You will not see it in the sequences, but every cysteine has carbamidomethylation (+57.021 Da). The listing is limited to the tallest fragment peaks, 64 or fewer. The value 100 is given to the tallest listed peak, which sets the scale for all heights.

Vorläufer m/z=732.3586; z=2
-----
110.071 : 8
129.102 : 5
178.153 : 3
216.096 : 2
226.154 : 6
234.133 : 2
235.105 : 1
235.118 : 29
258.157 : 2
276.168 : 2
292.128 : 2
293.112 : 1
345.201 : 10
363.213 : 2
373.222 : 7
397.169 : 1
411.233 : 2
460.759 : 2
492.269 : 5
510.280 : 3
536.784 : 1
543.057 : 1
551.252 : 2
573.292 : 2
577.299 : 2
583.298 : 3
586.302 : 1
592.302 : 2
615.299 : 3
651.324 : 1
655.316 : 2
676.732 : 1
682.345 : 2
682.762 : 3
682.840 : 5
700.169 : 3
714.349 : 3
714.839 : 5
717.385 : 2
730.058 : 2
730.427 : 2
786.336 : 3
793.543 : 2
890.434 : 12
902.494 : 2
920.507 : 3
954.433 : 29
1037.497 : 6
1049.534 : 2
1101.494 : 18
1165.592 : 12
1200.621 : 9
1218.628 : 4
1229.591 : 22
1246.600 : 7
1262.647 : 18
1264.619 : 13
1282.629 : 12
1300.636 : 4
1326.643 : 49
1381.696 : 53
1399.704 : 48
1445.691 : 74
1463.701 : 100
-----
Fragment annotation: 397.169 = y3, 786.336 = y7, 954.433 = y9, 1101.494 = y10, 551.252 = y10^2, 1229.591 = y11, 615.299 = y11^2, 1326.643 = y12, 235.118 = b2, 363.213 = b3, 510.280 = b4, 920.507 = b9, 460.759 = b9^2, 1282.629 = b12, 292.128 = y2-H2O, 293.112 = y2-NH3, 890.434 = y9-CH4SO, 1037.497 = y10-CH4SO, 1165.592 = y11-CH4SO, 583.298 = y11-CH4SO^2, 1262.647 = y12-CH4SO, 655.316 = y12-NH3^2, 345.201 = b3-H2O, 492.269 = b4-H2O, 717.385 = b7-H2O, 902.494 = b9-H2O, 1049.534 = b10-H2O, 1218.628 = b12-CH4SO, 1264.619 = b12-H2O, 1463.701 = prec, 373.222 = internal-PKF, 411.233 = internal-PAGGK, 110.071 = imm(H)
Best candidate: HPKFPAGGKM[Oxidation]SQY - confident, 99%
Modified residues: oxidation on M10
Chemical formula: C66H98N18O18S
Theoretical neutral mass: 1462.7027 Da
Precursor error: -0.0 ppm
Cleavages seen: 8 of 12
Source protein: NADH-cytochrome b5 reductase 3 (CYB5R3, P00387)
Residues: 118-130

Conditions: The sample: organism: Homo sapiens infected with Mycobacterium bovis BCG; strain: THP-1; material: macrophage-like cells (PMA-differentiated); treatment: infection with BCG-GFP; extract: HLA class I-bound peptides (W6/32 immunoprecipitation); fraction: pooled odd HPLC fractions. Proteolytic digestion was not part of the sample preparation. The experiment used Orbitrap Fusion Lumos as its mass spectrometer.